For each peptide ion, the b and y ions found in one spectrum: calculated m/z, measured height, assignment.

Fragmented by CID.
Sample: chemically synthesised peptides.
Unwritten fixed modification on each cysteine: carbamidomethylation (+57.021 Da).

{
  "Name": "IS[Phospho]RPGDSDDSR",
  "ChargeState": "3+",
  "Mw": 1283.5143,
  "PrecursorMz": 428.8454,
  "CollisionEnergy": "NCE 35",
  "ms2": [[262.151, 999, "y2"], [512.193, 679, "b9++"], [586.222, 430, "y10++"], [353.650, 220, "b6++"], [579.237, 190, "y5"], [502.723, 180, "y9++"], [377.178, 170, "y3"], [492.205, 120, "y4"], [454.679, 110, "b8++"], [376.146, 60, "y7++"], [281.090, 40, "b2"], [290.122, 40, "y5++"], [175.119, 30, "y1"], [296.136, 30, "b5++"], [246.606, 20, "y4++"], [694.264, 20, "y6"], [848.338, 20, "y8"], [437.191, 10, "b3"], [534.244, 10, "b4"], [591.265, 10, "b5"], [706.292, 10, "b6"], [751.285, 10, "y7"]]
}

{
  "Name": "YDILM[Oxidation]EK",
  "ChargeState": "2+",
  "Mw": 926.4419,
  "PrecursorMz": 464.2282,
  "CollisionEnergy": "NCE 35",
  "ms2": [[649.359, 999, "y5"], [536.275, 539, "y4"], [279.098, 460, "b2"], [764.386, 280, "y6"], [423.191, 240, "y3"], [392.182, 150, "b3"], [147.113, 50, "y1"], [276.155, 40, "y2"], [505.266, 40, "b4"], [781.344, 40, "b6"], [325.183, 30, "y5++"], [652.301, 20, "b5"], [382.697, 10, "y6++"]]
}

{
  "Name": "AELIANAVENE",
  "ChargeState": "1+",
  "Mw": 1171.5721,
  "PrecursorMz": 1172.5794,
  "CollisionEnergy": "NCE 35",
  "ms2": [[1025.526, 999, "b10"], [782.441, 933, "b8"], [911.483, 920, "b9"], [683.372, 460, "b7"], [746.332, 329, "y7"], [675.294, 315, "y6"], [859.416, 197, "y8"], [972.500, 158, "y9"], [612.335, 131, "b6"], [427.255, 79, "b4"], [391.146, 39, "y3"], [498.292, 39, "b5"], [490.214, 26, "y4"], [561.251, 26, "y5"]]
}

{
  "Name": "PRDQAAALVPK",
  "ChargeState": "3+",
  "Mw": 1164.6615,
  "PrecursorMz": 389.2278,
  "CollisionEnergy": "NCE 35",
  "ms2": [[527.355, 999, "y5"], [320.164, 559, "b6++"], [456.318, 559, "y4"], [284.646, 539, "b5++"], [598.392, 450, "y6"], [343.234, 360, "y3"], [244.166, 350, "y2"], [568.284, 320, "b5"], [355.683, 230, "b7++"], [412.225, 200, "b8++"], [639.321, 190, "b6"], [497.247, 170, "b4"], [299.700, 160, "y6++"], [710.358, 150, "b7"], [249.127, 130, "b4++"], [264.181, 130, "y5++"], [369.188, 110, "b3"], [228.663, 80, "y4++"], [185.098, 70, "b3++"], [461.759, 70, "b9++"], [254.161, 60, "b2"], [669.429, 60, "y7"], [534.812, 50, "y10++"], [823.442, 50, "b8"], [147.113, 20, "y1"], [335.218, 20, "y7++"], [510.285, 20, "b10++"]]
}

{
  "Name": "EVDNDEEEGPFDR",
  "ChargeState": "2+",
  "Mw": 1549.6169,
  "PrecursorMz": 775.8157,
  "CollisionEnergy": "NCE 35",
  "ms2": [[591.289, 999, "y5"], [720.331, 460, "y6"], [849.374, 400, "y7"], [534.267, 340, "y4"], [960.343, 230, "b8"], [978.416, 220, "y8"], [1322.513, 170, "y11"], [831.300, 140, "b7"], [1093.443, 130, "y9"], [702.258, 120, "b6"], [661.760, 110, "y11++"], [1017.364, 90, "b9"], [573.215, 80, "b5"], [1207.486, 80, "y10"], [290.146, 70, "y2"], [604.247, 50, "y10++"], [1376.512, 50, "b12"], [711.294, 40, "y12++"], [1261.485, 40, "b11"], [437.214, 20, "y3"], [458.188, 20, "b4"], [547.225, 10, "y9++"]]
}

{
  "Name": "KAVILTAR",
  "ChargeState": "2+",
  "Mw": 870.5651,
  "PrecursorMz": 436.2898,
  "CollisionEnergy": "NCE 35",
  "ms2": [[743.477, 999, "y7"], [672.440, 650, "y6"], [573.372, 518, "y5"], [460.288, 397, "y4"], [347.204, 361, "y3"], [525.376, 265, "b5"], [412.292, 205, "b4"], [175.119, 180, "y1"], [200.139, 156, "b2"], [299.208, 108, "b3"], [697.461, 96, "b7"], [372.242, 60, "y7++"], [626.424, 48, "b6"], [313.715, 36, "b6++"], [336.724, 36, "y6++"], [246.156, 24, "y2"], [230.648, 12, "y4++"], [287.190, 12, "y5++"]]
}

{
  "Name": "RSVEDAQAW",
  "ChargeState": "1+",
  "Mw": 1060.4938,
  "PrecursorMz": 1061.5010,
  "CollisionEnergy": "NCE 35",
  "ms2": [[587.278, 999, "b5"], [472.251, 140, "b4"], [857.411, 140, "b8"], [786.374, 70, "b7"], [658.315, 50, "b6"], [343.209, 20, "b3"]]
}

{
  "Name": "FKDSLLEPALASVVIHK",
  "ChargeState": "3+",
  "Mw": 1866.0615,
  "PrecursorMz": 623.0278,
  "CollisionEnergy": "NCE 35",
  "ms2": [[796.456, 999, "y15++"], [517.821, 659, "y10++"], [682.425, 539, "y6"], [753.462, 400, "y7"], [595.393, 380, "y5"], [833.440, 330, "b7"], [1034.636, 210, "y10"], [738.943, 200, "y14++"], [593.329, 190, "b11++"], [860.985, 190, "b16++"], [496.324, 180, "y4"], [704.398, 160, "b6"], [591.314, 150, "b5"], [695.427, 140, "y13++"], [1001.530, 140, "b9"], [276.171, 120, "b2"], [557.811, 120, "b10++"], [735.914, 110, "b14++"], [866.546, 110, "y8"], [638.885, 100, "y12++"], [377.235, 80, "y7++"], [433.777, 80, "y8++"], [465.750, 80, "b8++"], [501.269, 80, "b9++"], [582.343, 80, "y11++"], [686.380, 80, "b13++"], [397.256, 70, "y3"], [478.230, 70, "b4"], [792.456, 70, "b15++"], [391.198, 60, "b3"], [284.172, 50, "y2"], [341.716, 50, "y6++"], [298.200, 40, "y5++"], [469.295, 40, "y9++"], [937.583, 40, "y9"], [1114.614, 40, "b10"], [199.132, 30, "y3++"], [352.703, 30, "b6++"], [417.224, 30, "b7++"], [1163.678, 30, "y11"], [239.618, 20, "b4++"], [296.160, 20, "b5++"], [248.666, 10, "y4++"]]
}

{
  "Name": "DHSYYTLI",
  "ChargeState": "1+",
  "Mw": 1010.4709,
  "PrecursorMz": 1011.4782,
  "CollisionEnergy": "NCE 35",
  "ms2": [[880.384, 999, "b7"], [767.299, 284, "b6"], [666.252, 273, "b5"], [503.188, 74, "b4"], [896.451, 74, "y7"], [340.125, 32, "b3"], [672.360, 21, "y5"], [759.392, 11, "y6"]]
}

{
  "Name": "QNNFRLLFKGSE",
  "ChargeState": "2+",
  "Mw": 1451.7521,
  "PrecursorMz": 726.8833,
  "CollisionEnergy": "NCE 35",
  "ms2": [[653.357, 999, "b11++"], [1033.558, 590, "b8"], [886.489, 500, "b7"], [420.209, 363, "y4"], [567.277, 363, "y5"], [609.841, 272, "b10++"], [662.854, 272, "y11++"], [680.361, 182, "y6"], [581.330, 136, "b9++"], [660.321, 136, "b5"], [605.833, 91, "y10++"], [773.405, 91, "b6"], [793.445, 91, "y7"], [949.547, 91, "y8"], [1161.653, 91, "b9"], [517.283, 45, "b8++"], [548.811, 45, "y9++"], [1096.615, 45, "y9"]]
}

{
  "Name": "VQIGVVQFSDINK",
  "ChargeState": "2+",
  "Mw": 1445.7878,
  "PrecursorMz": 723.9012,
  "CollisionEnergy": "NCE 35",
  "ms2": [[610.338, 999, "y11++"], [950.494, 659, "y8"], [497.308, 529, "b5"], [851.426, 500, "y7"], [1106.584, 440, "y10"], [489.267, 400, "y4"], [596.377, 400, "b6"], [576.299, 340, "y5"], [228.134, 300, "b2"], [1219.668, 260, "y11"], [341.218, 220, "b3"], [871.504, 180, "b8"], [261.156, 140, "y2"], [374.240, 130, "y3"], [958.536, 130, "b9"], [398.240, 120, "b4"], [1049.563, 110, "y9"], [1186.647, 80, "b11"], [1073.563, 60, "b10"], [525.285, 40, "y9++"], [674.367, 40, "y12++"], [426.217, 30, "y7++"], [553.796, 20, "y10++"], [1300.690, 20, "b12"], [475.751, 10, "y8++"]]
}

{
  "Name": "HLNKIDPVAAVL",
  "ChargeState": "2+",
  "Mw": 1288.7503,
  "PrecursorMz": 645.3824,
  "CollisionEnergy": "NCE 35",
  "ms2": [[579.835, 999, "b11++"], [530.301, 689, "b10++"], [721.399, 170, "b6"], [494.782, 120, "b9++"], [569.366, 90, "y6"], [917.520, 60, "b8"], [1039.615, 50, "y10"], [459.264, 40, "b8++"], [606.372, 40, "b5"], [251.150, 30, "b2"], [988.557, 30, "b9"], [1059.595, 30, "b10"], [472.313, 20, "y5"], [493.288, 20, "b4"], [1152.699, 10, "y11"]]
}